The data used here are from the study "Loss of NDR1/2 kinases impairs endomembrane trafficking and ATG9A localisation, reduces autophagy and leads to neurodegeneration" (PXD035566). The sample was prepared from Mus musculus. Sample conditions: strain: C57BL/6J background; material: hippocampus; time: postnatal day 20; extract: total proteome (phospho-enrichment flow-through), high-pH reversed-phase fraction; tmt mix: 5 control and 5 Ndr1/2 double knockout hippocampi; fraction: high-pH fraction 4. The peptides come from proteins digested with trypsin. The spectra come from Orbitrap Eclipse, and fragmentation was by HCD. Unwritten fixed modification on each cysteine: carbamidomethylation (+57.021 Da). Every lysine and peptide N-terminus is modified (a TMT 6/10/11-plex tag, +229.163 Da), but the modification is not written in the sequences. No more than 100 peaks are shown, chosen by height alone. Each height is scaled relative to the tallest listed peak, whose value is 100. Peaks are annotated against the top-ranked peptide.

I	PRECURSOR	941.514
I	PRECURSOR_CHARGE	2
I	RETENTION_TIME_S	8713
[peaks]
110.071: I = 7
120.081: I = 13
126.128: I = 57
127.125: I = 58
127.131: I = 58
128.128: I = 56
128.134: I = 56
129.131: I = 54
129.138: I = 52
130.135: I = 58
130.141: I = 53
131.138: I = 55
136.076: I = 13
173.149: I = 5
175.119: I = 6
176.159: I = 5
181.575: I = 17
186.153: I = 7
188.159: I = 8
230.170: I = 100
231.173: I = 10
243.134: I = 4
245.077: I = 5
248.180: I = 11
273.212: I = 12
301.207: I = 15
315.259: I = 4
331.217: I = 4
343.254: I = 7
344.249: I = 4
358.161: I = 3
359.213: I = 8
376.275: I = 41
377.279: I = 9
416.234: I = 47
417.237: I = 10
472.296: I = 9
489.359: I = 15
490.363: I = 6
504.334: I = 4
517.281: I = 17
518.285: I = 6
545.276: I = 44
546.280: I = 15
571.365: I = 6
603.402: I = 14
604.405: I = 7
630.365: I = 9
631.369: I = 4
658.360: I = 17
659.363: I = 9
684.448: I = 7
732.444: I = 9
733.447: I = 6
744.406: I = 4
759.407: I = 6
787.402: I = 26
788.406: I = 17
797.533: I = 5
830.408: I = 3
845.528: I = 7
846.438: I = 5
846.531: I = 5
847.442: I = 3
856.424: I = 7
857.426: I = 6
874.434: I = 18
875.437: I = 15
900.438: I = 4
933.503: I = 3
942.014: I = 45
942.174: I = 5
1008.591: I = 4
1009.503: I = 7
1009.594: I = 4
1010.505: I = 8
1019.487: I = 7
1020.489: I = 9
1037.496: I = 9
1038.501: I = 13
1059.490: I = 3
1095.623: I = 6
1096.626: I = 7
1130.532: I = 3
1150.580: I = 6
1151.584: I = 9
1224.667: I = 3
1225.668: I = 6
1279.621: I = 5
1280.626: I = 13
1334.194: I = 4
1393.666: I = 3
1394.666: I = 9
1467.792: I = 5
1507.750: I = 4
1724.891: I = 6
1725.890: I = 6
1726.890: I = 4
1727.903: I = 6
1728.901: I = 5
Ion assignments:
376.275 → y1
489.359 → y2
603.402 → y3
732.444 → y4
845.528 → y5
1008.591 → y6
1095.623 → y7
1224.667 → y8
301.207 → b1
416.234 → b2
545.276 → b3
658.360 → b4
787.402 → b5
874.434 → b6
1037.496 → b7
1150.580 → b8
1279.621 → b9
1393.666 → b10
856.424 → b6-H2O
1019.487 → b7-H2O
273.212 → a1
517.281 → a3
630.365 → a4
759.407 → a5
846.438 → a6
1009.503 → a7
243.134 → int. EI
245.077 → int. DE
358.161 → int. DEI
136.076 → imm. Y
230.170 → intact tag
126.128 → tag reporter
127.125 → tag reporter
127.131 → tag reporter
128.128 → tag reporter
128.134 → tag reporter
129.131 → tag reporter
129.138 → tag reporter
130.135 → tag reporter
130.141 → tag reporter
131.138 → tag reporter
231.173 → intact tag M+1
377.279 → y1 M+1
417.237 → b2 M+1
490.363 → y2 M+1
518.285 → a3 M+1
546.280 → b3 M+1
604.405 → y3 M+1
631.369 → a4 M+1
659.363 → b4 M+1
733.447 → y4 M+1
788.406 → b5 M+1
846.531 → y5 M+1
847.442 → a6 M+1
857.426 → b6-H2O M+1
875.437 → b6 M+1
1009.594 → y6 M+1
1010.505 → a7 M+1
1020.489 → b7-H2O M+1
1096.626 → y7 M+1
Candidate: ADEIESYLENLK
Confidence in the match: 99%
Modifications: only the fixed ones
Theoretical neutral mass: 1881.0137 Da
Intensity explained: 80%
Bond coverage: 11 of 11
Source protein: Transmembrane protein 87A (Tmem87a, Q8BXN9)
Species: Mus musculus
Precursor neutral mass: 1881.013 Da
Order taken from the database: none
Likely co-fragmented peptide: ELVLLLDEERAALAAAGGAGGGGGGAGSR (3+, m/z 942.18): y1 175.119, b2 472.296, b3 571.365, b4 684.448, b5 797.533, y15 1059.490, y16 1130.532